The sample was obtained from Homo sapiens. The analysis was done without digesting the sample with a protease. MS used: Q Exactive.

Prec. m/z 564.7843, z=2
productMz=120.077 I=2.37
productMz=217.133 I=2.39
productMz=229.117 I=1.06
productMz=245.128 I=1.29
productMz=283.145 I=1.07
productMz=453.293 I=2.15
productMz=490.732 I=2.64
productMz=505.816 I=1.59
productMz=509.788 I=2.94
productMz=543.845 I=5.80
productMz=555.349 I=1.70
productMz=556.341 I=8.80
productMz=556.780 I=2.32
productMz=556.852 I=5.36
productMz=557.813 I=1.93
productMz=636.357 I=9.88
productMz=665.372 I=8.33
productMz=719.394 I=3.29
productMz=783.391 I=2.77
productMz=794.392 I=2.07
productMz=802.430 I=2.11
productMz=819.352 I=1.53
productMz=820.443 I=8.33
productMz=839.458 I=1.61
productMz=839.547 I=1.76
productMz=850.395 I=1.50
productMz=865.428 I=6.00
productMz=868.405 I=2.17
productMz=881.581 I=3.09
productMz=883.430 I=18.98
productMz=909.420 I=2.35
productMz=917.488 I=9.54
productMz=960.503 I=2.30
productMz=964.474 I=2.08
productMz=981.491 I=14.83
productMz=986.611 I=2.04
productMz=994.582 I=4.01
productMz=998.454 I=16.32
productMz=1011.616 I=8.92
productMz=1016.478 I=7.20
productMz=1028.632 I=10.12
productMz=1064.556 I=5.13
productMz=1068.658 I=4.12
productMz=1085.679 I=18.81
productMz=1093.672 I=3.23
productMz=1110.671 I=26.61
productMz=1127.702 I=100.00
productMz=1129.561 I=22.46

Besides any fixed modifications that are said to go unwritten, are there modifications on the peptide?
Yes - oxidation on M4.

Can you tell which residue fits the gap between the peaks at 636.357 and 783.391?
The interval measures 147.034 and matches methionine (M) with oxidation, residue mass 147.035.

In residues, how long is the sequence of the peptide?
9 residues in total.

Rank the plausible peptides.
FPTM(+15.99)PRHNL
How sure: 0.99

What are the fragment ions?
y5: 636.36
y6: 783.39
y8: 981.49
b2: 245.13
b7: 883.43
y2-NH3: 229.12
y6-CH4SO: 719.39
y7-CH4SO: 820.44
y8-NH3: 964.47
a2: 217.13

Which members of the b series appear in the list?
b2 and b7.

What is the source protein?
Acyl-CoA 6-desaturase (FADS2, O95864), residues 388 to 396.

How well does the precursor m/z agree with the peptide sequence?
With a calculated m/z of 564.7846, the error comes to -0.5 ppm.